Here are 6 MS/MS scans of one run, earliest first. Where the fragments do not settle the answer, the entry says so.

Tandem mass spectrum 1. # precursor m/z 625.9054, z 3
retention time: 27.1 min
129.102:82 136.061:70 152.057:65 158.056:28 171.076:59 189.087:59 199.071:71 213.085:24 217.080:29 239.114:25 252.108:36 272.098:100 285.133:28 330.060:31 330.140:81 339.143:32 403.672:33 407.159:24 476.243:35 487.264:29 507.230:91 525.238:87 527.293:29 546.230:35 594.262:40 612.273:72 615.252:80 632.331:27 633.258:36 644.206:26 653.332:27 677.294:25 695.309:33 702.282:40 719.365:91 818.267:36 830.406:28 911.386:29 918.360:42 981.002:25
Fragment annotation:
y3 +HSS 330.140
y5 +S[Phospho]F 644.206
y7 +SS 818.267
b3 +GGH 252.108
b4 +S 339.143
b6 +SV 525.238
b7 +S 612.273
y5-H3PO4 546.230
y6-H3PO4 633.258
b6-H2O 507.230
b7-H2O 594.262
b8-H2O 695.309
b10-H2O 911.386
Candidate sequences:
1. GGHSSVSTESESSS[Phospho]FHSS (75%)
2. GGHSSVSTESESSSFHSS[Phospho] (5%)
3. GGHSSVSTESESSSFHS[Phospho]S (5%)
The doubt is over which residue is modified.
From protein: C-X-C chemokine receptor type 4 (CXCR4, P61073) | Neutral mass: 1874.694 Da

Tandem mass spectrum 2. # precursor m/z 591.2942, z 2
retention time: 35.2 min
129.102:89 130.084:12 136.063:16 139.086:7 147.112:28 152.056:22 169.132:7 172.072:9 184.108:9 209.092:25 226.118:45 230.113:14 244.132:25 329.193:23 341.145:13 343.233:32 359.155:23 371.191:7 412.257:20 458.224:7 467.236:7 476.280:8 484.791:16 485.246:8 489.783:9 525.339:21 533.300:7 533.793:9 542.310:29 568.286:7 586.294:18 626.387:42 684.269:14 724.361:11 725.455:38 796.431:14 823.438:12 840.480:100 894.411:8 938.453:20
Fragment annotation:
y1 +K 147.112
y3 +PV 343.233
y6 +TLS[Phospho] 724.361
y7 +V 823.438
y8 +D 938.453
b2 +DK 244.132
b3 +D 359.155
b4 +V 458.224
y1-H2O 129.102
y1-NH3 130.084
y4-H3PO4 412.257
y5-H3PO4 525.339
y6-H3PO4 626.387
y7-H3PO4 725.455
y8-H3PO4 840.480
y9-H3PO4++ 484.791
b2-H2O 226.118
b3-H2O 341.145
b7-H3PO4++ 371.191
prec-H3PO4++ 542.310
Candidate sequences:
1. DKDVTLS[Phospho]PVK (99%)
PTMs: phosphorylation on S7 | From protein: Biorientation of chromosomes in cell division protein 1-like 1 (BOD1L1, Q8NFC6) | Neutral mass: 1180.574 Da

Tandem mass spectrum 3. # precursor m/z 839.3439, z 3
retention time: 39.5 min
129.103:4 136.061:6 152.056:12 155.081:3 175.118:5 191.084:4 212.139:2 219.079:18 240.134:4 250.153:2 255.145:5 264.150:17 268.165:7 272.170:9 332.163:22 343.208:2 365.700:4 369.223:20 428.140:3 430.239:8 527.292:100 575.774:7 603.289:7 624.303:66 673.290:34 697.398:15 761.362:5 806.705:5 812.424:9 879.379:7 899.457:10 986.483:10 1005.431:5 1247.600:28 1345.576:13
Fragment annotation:
y1 +R 175.118
y2 +P 272.170
y3 +A 343.208
y4 +S 430.239
y5 +P 527.292
y5++ 264.150
y7 +GI 697.398
y8 +D 812.424
y9 +S 899.457
y10 +S 986.483
b5 603.289
b7 +GT 761.362
b9 +DE 1005.431
y2-NH3 255.145
int(GIP) 268.165
Candidate sequences:
1. KSNC[Carbamidomethyl]LGTDEDS[Phospho]QDSSDGIPSAPR (95%)
PTMs: carbamidomethylation on C4 and phosphorylation on S11 | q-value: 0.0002 | From protein: Histone acetyltransferase KAT5 (KAT5, Q92993) | Neutral mass: 2515.010 Da

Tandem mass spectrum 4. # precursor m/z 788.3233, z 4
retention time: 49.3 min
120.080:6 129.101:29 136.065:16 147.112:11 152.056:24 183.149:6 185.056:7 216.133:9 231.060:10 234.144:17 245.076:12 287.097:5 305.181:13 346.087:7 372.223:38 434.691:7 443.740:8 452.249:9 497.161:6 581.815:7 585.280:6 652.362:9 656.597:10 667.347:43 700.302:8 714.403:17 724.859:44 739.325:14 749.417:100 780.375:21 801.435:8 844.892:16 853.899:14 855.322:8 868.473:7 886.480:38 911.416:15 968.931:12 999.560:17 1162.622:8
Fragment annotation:
y1 +K 147.112
y2 +S 234.144
y3 +A 305.181
y4 +F 452.249
y6 +SL 652.362
y7 +P 749.417
y8 +H 886.480
y8++ 443.740
y9 +L 999.560
y10 +Y 1162.622
y10++ 581.815
y12++ +GN 667.347
y13++ +D 724.859
y15++ +EE 853.899
y16++ +D 911.416
y17++ +D 968.931
b2 +KS 216.133
b4 +GV 372.223
b8 855.322
y1-H2O 129.101
y8-H2O 868.473
y14-H2O++ 780.375
y15-H2O++ 844.892
int(DD) 231.060
int(ED) 245.076
int(DGN) 287.097
int(DDD) 346.087
immonium F 120.080
Candidate sequences:
1. KSGVSS[Phospho]DNEDDDDEEDGNYLHPSLFASK (55%)
2. KSGVS[Phospho]SDNEDDDDEEDGNYLHPSLFASK (40%)
3. KS[Phospho]GVSSDNEDDDDEEDGNYLHPSLFASK (5%)
The doubt is over which residue is modified.
From protein: Splicing factor, suppressor of white-apricot homolog (SFSWAP, Q12872) | Neutral mass: 3149.264 Da

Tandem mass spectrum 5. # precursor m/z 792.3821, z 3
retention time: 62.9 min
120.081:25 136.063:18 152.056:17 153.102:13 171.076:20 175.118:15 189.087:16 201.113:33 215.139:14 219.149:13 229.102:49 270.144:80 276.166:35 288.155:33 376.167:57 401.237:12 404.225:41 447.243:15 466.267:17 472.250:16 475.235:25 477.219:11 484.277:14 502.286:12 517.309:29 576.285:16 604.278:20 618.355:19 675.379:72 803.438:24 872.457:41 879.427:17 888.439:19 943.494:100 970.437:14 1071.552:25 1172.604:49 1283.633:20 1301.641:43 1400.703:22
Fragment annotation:
y1 +R 175.118
y2 +T 276.166
y3 +Q 404.225
y4 +L 517.309
y5 +T 618.355
y6 +G 675.379
y7 +Q 803.438
y8 +S[Phospho] 970.437
b2 +ST 189.087
b3 +V 288.155
b4 +L 401.237
b5 +T 502.286
y8-H3PO4 872.457
y9-H3PO4 943.494
y9-H3PO4++ 472.250
y10-H3PO4 1071.552
y11-H3PO4 1172.604
y12-H3PO4 1301.641
y13-H3PO4 1400.703
y16-H3PO4++ 888.439
b2-H2O 171.076
b3-H2O 270.144
b5-H2O 484.277
int(LT) 215.139
int(PMF) 376.167
int(PMFV) 475.235
int(TPMF) 477.219
int(PMFVE) 604.278
immonium F 120.081
Candidate sequences:
1. STVLTPMFVETQAS[Phospho]QGTLQTR (99%)
PTMs: phosphorylation on S14 | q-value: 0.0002 | From protein: DNA-dependent protein kinase catalytic subunit (PRKDC, P78527) | Neutral mass: 2374.124 Da

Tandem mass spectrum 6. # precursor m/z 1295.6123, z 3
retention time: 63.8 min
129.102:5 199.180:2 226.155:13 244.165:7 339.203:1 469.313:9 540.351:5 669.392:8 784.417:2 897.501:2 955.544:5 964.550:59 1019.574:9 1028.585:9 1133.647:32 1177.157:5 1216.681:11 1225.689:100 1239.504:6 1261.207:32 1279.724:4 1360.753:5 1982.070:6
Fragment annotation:
y2 +PK 244.165
y4 +PK 469.313
y5 +A 540.351
y6 +E 669.392
y7 +D 784.417
y8 +L 897.501
y12 1279.724
y18++ 964.550
y19++ +Q 1028.585
y21++ +PL 1133.647
y22++ +S 1177.157
y23++ +P 1225.689
y24++ +A 1261.207
y1-H2O 129.102
y2-H2O 226.155
y18-H2O++ 955.544
y19-H2O++ 1019.574
y23-H2O++ 1216.681
a2 199.180
int(PLQ) 339.203
Candidate sequences:
1. LLEDS[Phospho]DS[Phospho]EDEAAPSPLQPALRPNPTAILDEAPKPK (90%)
PTMs: phosphorylation on S5 and phosphorylation on S7 | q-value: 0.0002 | From protein: Splicing factor YJU2 (YJU2, Q9BW85) | Neutral mass: 3883.815 Da

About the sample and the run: Sample origin: Homo sapiens. enzyme=trypsin. Note that the instrument was Q Exactive Plus.